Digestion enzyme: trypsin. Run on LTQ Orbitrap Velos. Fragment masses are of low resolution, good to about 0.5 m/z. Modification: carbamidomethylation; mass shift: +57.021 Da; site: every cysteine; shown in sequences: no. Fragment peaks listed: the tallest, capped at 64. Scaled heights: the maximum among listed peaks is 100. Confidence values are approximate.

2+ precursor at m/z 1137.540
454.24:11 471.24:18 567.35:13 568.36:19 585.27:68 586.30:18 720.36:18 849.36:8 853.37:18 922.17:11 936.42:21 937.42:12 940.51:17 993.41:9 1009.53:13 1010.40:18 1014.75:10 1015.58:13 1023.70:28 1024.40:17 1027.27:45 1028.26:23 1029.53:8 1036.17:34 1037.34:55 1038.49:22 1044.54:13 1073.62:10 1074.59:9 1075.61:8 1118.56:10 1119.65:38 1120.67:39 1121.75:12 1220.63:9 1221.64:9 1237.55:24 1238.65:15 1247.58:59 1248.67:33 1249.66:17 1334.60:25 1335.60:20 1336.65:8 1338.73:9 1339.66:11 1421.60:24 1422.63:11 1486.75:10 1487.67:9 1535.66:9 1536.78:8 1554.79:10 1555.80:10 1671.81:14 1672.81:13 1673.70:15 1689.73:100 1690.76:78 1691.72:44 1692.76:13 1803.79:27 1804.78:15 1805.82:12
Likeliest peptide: VENKNPGNSSPITSESNTVDGK - 50%; VENKNPGNSSPITSESNSIDGK - 35%
Precursor neutral mass: 2273.065 Da
Explained peaks under the best match: 720.36 -> y7 | 849.36 -> y8 | 936.42 -> y9 | 1037.34 -> y10 | 1247.58 -> y12 | 1334.60 -> y13 | 1421.60 -> y14 | 1535.66 -> y15 | 1689.73 -> y17 | 1803.79 -> y18 | 1023.70 -> y20^2+ | 471.24 -> b4 | 585.27 -> b5 | 853.37 -> b8 | 940.51 -> b9 | 1237.55 -> b12 | 1338.73 -> b13 | 1554.79 -> b15 | 1036.17 -> b20^2+ | 454.24 -> b4-NH3 | 567.35 -> b5-H2O | 568.36 -> b5-NH3 | 1009.53 -> b10-H2O | 1010.40 -> b10-NH3 | 1220.63 -> b12-NH3 | 586.30 -> b5 13C | 937.42 -> y9 13C | 1038.49 -> y10 13C | 1238.65 -> b12 13C | 1248.67 -> y12 13C | 1335.60 -> y13 13C | 1422.63 -> y14 13C | 1555.80 -> b15 13C | 1690.76 -> y17 13C | 1804.78 -> y18 13C